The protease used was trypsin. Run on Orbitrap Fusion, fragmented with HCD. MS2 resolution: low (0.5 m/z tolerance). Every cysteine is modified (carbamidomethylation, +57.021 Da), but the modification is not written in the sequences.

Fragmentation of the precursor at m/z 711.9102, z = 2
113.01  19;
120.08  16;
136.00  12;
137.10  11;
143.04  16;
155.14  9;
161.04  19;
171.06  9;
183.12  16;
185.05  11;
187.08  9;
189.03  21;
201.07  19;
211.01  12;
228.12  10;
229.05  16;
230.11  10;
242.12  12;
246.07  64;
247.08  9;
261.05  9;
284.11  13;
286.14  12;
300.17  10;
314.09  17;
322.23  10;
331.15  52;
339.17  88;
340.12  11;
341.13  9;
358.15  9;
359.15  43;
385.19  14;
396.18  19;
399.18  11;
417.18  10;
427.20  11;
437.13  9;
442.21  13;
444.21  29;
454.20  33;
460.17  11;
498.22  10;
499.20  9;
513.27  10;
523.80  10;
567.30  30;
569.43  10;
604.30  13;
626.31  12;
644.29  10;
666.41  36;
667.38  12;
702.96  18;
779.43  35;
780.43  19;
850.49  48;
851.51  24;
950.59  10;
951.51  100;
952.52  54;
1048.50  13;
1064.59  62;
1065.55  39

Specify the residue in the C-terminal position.
Lysine, i.e. K.

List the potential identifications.
- GMGLLTAIVIDPSK[+8.0142] (near certain, 99%)

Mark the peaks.
155.14 y1 | 161.04 a2 | 171.06 b2-H2O | 189.03 b2 | 228.12 b3-H2O | 242.12 y2 | 246.07 b3 | 331.15 a4 | 339.17 y3 | 359.15 b4 | 437.13 y4-NH3 | 444.21 a5 | 454.20 y4 | 567.30 y5 | 626.31 b7-H2O | 644.29 b7 | 666.41 y6 | 667.38 y6 isotope | 702.96 parent-H2O 2+ | 779.43 y7 | 780.43 y7 isotope | 850.49 y8 | 851.51 y8 isotope | 951.51 y9 | 952.52 y9 isotope | 1064.59 y10 | 1065.55 y10 isotope

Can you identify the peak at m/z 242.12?
What appears at m/z 242.12 is y2, namely the last 2 residues (SK), charge 1+.

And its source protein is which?
Ornithine aminotransferase (CAR2, P07991), residues 356 to 369.

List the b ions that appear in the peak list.
b2, b3, b4 and b7.